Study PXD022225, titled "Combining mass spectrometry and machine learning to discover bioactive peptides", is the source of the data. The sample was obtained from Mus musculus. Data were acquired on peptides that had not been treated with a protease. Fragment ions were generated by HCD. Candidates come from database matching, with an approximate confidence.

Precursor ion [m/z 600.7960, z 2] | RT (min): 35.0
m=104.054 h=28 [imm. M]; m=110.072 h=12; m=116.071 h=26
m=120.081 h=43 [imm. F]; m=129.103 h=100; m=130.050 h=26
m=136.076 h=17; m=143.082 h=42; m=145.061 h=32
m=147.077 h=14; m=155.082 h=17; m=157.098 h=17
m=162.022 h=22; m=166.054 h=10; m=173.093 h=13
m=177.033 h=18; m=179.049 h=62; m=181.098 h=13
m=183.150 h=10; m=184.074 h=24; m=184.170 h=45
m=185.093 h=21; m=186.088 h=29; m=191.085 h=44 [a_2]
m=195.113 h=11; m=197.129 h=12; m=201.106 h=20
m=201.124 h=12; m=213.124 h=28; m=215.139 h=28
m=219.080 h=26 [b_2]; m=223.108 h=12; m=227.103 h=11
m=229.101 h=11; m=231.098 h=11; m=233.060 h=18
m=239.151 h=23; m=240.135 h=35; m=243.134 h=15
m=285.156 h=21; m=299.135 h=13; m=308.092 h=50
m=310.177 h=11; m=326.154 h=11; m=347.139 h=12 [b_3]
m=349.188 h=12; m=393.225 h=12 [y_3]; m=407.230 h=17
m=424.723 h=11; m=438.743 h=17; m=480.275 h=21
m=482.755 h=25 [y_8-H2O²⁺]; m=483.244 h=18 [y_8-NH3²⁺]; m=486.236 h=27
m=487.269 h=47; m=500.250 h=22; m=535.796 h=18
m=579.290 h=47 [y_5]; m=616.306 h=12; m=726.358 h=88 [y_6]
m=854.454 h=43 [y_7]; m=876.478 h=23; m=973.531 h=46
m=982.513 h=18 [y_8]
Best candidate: SMQKFGERAF
Est. probability: 99%
Alternative assignments: none close
Modified residues: none
Error: +1.4 ppm
Bonds covered: 5 of 9
Species: Mus musculus
Measured neutral mass: 1199.577 Da
Stretches of unproven order: S1-M2, G6-E7, R8-F10